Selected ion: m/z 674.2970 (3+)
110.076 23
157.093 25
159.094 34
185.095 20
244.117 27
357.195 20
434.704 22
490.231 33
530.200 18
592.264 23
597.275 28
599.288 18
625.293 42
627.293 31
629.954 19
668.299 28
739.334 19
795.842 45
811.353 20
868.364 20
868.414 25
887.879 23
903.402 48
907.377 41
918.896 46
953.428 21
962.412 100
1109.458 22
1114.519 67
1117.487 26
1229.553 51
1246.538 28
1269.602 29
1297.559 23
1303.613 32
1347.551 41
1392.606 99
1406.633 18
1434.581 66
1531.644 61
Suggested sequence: PSTEDVYDCRVEHWGLD, 99%
Modifications: none | Elemental formula: C87H125N23O31S | Precursor mass error: +2.9 ppm | Intensity explained: 53% | Cleavages seen: 10 of 16 | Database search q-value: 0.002 | Source protein: HLA class II histocompatibility antigen, DR alpha chain (HLA-DRA, P01903) | Taxon: Homo sapiens | Precursor neutral mass: 2019.869 Da
Ion assignments: {"962.412": "y16++", "1392.606": "y11+", "1114.519": "y9+", "1531.644": "b13+", "1229.553": "y10+", "918.896": "y15++", "907.377": "b8+", "159.094": "W immonium", "490.231": "y4+", "627.293": "y5+", "668.299": "precursor-H2O+++", "157.093": "a2+", "887.879": "b15++", "953.428": "y16-H2O++", "868.364": "y14++", "357.195": "internal-WGL", "185.095": "b2+", "530.200": "b5+"}

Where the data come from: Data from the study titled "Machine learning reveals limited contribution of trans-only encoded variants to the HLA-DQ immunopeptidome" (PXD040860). The sample material stems from Homo sapiens. Sample conditions: run type: fraction series; strain: IHW09093; material: HLA-homozygous B lymphoblastoid cells; medium: RPMI with 15% fetal bovine serum and sodium pyruvate; extract: HLA-DQ-bound peptides (SPVL3 antibody affinity eluate); fraction: RP-HPLC fraction 22. These peptides were analyzed without prior protease digestion. The data come from TripleTOF 5600.